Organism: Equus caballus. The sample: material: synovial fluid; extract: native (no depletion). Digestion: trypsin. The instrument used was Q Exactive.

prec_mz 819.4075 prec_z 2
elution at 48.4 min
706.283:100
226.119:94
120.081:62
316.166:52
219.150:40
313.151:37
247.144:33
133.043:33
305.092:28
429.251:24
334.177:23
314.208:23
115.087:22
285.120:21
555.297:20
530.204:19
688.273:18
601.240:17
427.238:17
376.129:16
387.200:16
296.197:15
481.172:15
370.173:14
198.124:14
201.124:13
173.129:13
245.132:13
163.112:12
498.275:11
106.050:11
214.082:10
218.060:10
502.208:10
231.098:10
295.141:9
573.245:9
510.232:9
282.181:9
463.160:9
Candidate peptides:
#1 FVSILMAGIPQSGC[Carbamidomethyl]AS: good
Formula: C71H116N18O22S2
Monoisotopic mass: 1636.7953 Da
Intensity explained: 81%
Backbone bonds with an ion: 5 of 15
Protein: Purine nucleoside phosphorylase (LOC100072592, A0A9L0SGN6)
Protein positions: 430-445
Organism: Equus caballus
Measured neutral mass: 1636.800 Da
Order taken from the database: F1-V2, I4-I9, P10-Q11, S12-A15
Fragment ions: 106.050 = y1, 481.172 = y5, 706.283 = y7, 247.144 = b2, 334.177 = b3, 376.129 = y4-18, 463.160 = y5-18, 688.273 = y7-18, 316.166 = b3-18, 429.251 = b4-18, 219.150 = a2, 173.129 = internal-SI-28, 198.124 = internal-PQ-28, 201.124 = internal-SI, 218.060 = internal-GC[Carbamidomethyl], 226.119 = internal-PQ, 245.132 = internal-LM, 295.141 = internal-PQS-18, 296.197 = internal-SIL-18, 305.092 = internal-SGC[Carbamidomethyl], 313.151 = internal-PQS, 314.208 = internal-SIL, 370.173 = internal-PQSG, 530.204 = internal-PQSGC[Carbamidomethyl], 601.240 = internal-PQSGC[Carbamidomethyl]A, 120.081 = imm F, 133.043 = imm C(cam)